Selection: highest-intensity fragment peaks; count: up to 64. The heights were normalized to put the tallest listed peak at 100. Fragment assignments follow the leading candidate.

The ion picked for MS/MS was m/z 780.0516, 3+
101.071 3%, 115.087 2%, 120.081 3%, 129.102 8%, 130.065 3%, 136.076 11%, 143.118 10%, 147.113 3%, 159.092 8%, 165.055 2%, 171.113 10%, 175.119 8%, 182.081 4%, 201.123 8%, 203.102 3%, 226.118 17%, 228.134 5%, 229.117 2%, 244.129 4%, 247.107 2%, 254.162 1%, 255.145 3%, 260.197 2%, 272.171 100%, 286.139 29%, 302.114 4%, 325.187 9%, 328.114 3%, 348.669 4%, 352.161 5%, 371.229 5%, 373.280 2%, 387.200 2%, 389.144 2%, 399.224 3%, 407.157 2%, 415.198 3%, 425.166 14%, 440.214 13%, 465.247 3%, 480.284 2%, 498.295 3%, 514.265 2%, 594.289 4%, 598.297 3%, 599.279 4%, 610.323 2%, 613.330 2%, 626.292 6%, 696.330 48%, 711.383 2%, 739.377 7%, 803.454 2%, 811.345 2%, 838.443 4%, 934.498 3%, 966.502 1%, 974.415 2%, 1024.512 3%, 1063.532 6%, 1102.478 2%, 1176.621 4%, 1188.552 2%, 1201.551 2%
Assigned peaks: 175.12 is y1, 272.17 is y2, 387.20 is y3, 599.28 is y5, 696.33 is y6, 348.67 is y6^2+, 974.42 is y8, 1102.48 is y9, 1201.55 is y10, 171.11 is b2, 286.14 is b3, 399.22 is b4, 1024.51 is b9, 254.16 is y2-18, 255.15 is y2-17, 143.12 is a2, 371.23 is a4, 201.12 is internal LD-28, 226.12 is internal PQ, 228.13 is internal QV, 229.12 is internal LD, 302.11 is internal DW, 325.19 is internal PQV, 328.11 is internal PDD, 407.16 is internal QYD, 415.20 is internal DWI, 425.17 is internal DPPD, 440.21 is internal PQVD, 514.27 is internal VDWI, 626.29 is internal PQVDW, 739.38 is internal PQVDWI, 101.07 is imm(Q), 136.08 is imm(Y), 159.09 is imm(W)
Possible peptides:
1. GLDIPQVDWIVQYDPPDDPR (prob. 0.99)
Mods: none | Error: +2.2 ppm | Share of listed intensity explained: 81% | Backbone bonds with an ion: 12 of 19 | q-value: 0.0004 | Protein's organism: Drosophila melanogaster | Order not shown by the fragments: G1-L2, P5-W9, Y13-D14, P16-D17

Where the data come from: The sample was obtained from Drosophila melanogaster. The enzyme used for digestion was trypsin. The spectra come from Q Exactive, and fragmentation was by HCD.